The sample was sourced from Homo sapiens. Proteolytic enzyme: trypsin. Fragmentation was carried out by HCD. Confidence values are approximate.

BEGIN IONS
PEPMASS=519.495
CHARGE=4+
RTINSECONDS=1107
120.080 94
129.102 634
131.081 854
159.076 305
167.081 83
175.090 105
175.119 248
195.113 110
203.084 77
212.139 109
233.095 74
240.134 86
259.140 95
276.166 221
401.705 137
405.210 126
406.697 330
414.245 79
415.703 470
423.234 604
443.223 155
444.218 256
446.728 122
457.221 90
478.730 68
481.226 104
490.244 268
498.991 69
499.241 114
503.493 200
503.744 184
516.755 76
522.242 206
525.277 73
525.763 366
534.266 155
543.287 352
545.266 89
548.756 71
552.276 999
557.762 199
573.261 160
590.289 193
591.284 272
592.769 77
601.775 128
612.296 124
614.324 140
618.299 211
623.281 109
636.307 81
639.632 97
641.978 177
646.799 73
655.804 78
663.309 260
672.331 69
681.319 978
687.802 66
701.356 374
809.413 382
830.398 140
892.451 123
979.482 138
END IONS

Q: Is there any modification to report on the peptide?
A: Yes, it is modified: oxidation on M11.

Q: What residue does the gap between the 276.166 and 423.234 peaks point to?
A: The two peaks differ by 147.068; this matches phenylalanine (F), residue mass 147.068.

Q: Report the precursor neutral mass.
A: It is 2073.951 Da, since (m/z − 1.00728) × 4 gives that value.

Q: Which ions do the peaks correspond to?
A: 175.119 (y1), 276.166 (y2), 423.234 (y3), 552.276 (y4), 681.319 (y5), 809.413 (y6), 405.210 (y6(2+)), 478.730 (y7(2+)), 522.242 (y8(2+)), 557.762 (y9(2+)), 623.281 (y10(2+)), 687.802 (y11(2+)), 639.632 (y15(3+)), 663.309 (y16(3+)), 159.076 (b2), 444.218 (b4), 573.261 (b5), 701.356 (b6), 830.398 (b7), 415.703 (b7(2+)), 481.226 (b8(2+)), 259.140 (y2-17), 534.266 (y4-18), 892.451 (y7-64), 446.728 (y7-64(2+)), 979.482 (y8-64), 490.244 (y8-64(2+)), 525.763 (y9-64(2+)), 548.756 (y9-18(2+)), 591.284 (y10-64(2+)), 655.804 (y11-64(2+)), 406.697 (b7-18(2+)), 131.081 (a2), 545.266 (a5), 503.493 (parent-64(4+)), 175.090 (int. MA-28), 203.084 (int. MA), 414.245 (int. REK), 543.287 (int. EREK), 120.080 (immonium F), 503.744 (parent-64(4+) iso1)

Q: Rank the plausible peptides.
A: SAEREKEMASM[Oxidation]KEEFTR
ID confidence: 0.99

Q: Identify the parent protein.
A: Myosin-7 (MYH7, P12883), residues 842 to 858.

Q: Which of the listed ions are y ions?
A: y1, y2, y3, y4, y5, y6, y7, y8, y9, y10, y11, y15 and y16.

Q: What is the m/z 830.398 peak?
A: That peak, m/z 830.398, is b7: the first 7 residues (SAEREKE), charge 1+.

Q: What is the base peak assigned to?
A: That peak, m/z 552.276, is y4: the last 4 residues (EFTR), charge 1+.